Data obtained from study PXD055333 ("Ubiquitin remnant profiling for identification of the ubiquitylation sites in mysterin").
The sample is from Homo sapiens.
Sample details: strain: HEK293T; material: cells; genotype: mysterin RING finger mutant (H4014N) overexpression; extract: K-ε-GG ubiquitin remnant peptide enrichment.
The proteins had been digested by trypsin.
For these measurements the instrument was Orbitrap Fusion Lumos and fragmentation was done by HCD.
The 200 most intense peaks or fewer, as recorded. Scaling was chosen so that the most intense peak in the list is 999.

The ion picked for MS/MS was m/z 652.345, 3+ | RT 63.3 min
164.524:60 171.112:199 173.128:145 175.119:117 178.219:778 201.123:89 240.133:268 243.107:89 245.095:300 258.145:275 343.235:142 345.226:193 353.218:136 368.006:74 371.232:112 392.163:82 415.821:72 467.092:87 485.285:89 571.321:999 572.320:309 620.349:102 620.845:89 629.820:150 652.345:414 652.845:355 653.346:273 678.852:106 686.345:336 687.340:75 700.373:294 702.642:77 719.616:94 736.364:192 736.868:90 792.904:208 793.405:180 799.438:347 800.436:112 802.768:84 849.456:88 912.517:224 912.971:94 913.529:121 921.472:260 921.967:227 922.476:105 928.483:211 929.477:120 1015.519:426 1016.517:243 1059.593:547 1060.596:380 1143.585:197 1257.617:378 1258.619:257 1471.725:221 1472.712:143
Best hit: IGSLIDVNQSK[GG]DPEGLR
Assignment confidence: 0.99
Calculated mass: 1954.0120 Da
Measured neutral mass: 1954.013 Da
Ions assigned:
175.119 → y1
345.226 → y3
571.321 → y5
686.345 → y6
928.483 → y7
1015.519 → y8
1143.585 → y9
1257.617 → y10
678.852 → y11++
1471.725 → y12
736.364 → y12++
792.904 → y13++
849.456 → y14++
921.472 → y16++
171.112 → b2
258.145 → b3
371.232 → b4
912.971 → y16-NH3++
240.133 → b3-H2O
353.218 → b4-H2O
343.235 → a4
652.345 → parent+++
173.128 → int SL-CO
201.123 → int SL
572.320 → y5 isotope
736.868 → y12++ isotope
793.405 → y13++ isotope
921.967 → y16++ isotope
922.476 → y16++ 2nd isotope
1016.517 → y8 isotope
1258.619 → y10 isotope
Probable second peptide in the scan: PM[Oxidation]FIVNTNVPR, charge 2, m/z 652.34; its peaks: b2 245.095, b3 392.163, y4 485.285, y6 700.373, y7 799.438, y9 1059.593